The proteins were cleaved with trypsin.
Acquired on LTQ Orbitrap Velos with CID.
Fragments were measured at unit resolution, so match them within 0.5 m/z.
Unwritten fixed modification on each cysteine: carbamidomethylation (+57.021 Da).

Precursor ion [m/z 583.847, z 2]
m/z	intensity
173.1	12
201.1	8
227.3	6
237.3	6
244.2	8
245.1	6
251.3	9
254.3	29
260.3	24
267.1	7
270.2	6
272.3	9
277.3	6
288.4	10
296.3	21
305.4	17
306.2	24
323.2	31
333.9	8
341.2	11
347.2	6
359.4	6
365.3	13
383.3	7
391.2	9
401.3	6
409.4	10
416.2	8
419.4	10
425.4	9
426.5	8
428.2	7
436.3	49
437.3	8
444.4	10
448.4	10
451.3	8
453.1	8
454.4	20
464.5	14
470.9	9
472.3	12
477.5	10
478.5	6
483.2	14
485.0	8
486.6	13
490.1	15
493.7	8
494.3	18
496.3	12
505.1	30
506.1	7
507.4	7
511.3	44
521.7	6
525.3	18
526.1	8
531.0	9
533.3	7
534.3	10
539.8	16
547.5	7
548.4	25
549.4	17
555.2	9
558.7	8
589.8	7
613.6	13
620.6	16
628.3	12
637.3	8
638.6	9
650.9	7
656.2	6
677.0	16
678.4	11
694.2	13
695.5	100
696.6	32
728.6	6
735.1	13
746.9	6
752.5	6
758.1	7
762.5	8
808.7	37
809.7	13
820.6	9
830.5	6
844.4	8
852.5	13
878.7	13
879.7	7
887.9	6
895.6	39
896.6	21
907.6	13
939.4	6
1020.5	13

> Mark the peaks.
260.3: y2 | 511.3: y4 | 695.5: y6 | 808.7: y7 | 895.6: y8 | 448.4: y8^2 | 505.1: y9^2 | 548.4: y10^2 | 272.3: b3 | 472.3: b5 | 907.6: b9 | 494.3: y4-NH3 | 678.4: y6-NH3 | 341.2: b4-H2O | 752.5: b8-H2O | 244.2: a3 | 454.4: b5-H2O or b9^2 | 696.6: y6 isotope | 809.7: y7 isotope | 896.6: y8 isotope

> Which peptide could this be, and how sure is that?
ASISLLANHLK
Confidence in the match: secure